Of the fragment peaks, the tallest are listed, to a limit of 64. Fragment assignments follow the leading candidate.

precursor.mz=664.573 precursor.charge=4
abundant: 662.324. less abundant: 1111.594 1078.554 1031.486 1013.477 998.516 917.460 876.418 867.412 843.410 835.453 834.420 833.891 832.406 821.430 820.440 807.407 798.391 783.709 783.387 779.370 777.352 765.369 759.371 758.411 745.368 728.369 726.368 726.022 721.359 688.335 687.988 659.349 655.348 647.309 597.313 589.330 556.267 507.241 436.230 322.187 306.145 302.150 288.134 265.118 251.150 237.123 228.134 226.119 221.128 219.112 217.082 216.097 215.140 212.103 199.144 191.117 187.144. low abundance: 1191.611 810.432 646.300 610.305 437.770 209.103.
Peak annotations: none made
Suggested sequence: no reliable match

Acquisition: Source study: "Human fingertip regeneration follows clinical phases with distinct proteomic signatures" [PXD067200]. Sample source (organism): Homo sapiens. Experimental condition: material: wound fluid; clinical group: fingertip amputation wound; treatment: silicone finger cap. Digest: trypsin. Measurements were performed with Q Exactive HF as the instrument.